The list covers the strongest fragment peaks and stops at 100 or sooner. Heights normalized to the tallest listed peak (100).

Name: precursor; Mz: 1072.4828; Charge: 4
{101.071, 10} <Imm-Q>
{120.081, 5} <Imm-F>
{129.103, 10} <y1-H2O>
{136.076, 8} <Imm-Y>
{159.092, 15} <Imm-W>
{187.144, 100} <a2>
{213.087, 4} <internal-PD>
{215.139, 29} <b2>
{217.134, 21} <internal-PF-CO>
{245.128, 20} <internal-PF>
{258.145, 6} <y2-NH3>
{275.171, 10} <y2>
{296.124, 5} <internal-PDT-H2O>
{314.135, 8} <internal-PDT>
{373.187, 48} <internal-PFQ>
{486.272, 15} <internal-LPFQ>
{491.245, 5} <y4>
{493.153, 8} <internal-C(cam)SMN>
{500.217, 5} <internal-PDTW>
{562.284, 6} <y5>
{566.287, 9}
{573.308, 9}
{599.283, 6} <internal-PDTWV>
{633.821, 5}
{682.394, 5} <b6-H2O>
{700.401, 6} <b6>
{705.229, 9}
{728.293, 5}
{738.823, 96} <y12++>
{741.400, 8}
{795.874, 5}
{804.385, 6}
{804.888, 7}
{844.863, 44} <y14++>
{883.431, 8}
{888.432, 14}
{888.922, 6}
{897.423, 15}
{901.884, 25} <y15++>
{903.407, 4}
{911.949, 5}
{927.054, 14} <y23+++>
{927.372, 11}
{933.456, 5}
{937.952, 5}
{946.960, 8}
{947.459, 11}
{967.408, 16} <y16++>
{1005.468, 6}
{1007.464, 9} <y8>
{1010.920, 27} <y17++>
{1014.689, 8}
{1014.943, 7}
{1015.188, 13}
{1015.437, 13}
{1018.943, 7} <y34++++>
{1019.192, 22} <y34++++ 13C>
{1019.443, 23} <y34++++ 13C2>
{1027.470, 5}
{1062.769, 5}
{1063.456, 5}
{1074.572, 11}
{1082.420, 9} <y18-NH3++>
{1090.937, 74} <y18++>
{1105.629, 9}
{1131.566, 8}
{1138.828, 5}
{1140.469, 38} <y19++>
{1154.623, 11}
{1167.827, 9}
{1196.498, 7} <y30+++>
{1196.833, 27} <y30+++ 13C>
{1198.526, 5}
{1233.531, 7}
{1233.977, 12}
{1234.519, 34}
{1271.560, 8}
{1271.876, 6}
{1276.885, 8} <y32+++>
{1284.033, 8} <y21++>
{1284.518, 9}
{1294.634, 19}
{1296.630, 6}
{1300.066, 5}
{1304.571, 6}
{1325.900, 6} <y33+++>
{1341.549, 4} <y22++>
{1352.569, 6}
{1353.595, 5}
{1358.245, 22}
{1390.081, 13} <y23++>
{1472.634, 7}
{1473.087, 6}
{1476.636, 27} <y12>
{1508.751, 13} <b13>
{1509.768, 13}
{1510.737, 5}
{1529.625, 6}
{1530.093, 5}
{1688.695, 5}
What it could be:
  TLPFQLSSVEKDYPDTWVC(cam)SMNPDPEQDRC(cam)EASEQK (high)
Error: +3.3 ppm
Share of listed intensity explained: 65%
Bonds covered: 18 of 35
Protein: ATPase MORC2 (MORC2, Q9Y6X9)
Protein's organism: Homo sapiens
Measured neutral mass: 4285.902 Da
Order not fixed by the main ion series: T1-L2, Q5-L6, S7-Y13, T16-W17, P23-D24, P25-D28, R29-E31, S33-E34, Q35-K36

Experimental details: Sample source (organism): Homo sapiens. Cleavage enzyme: trypsin. Fragmentation type: HCD.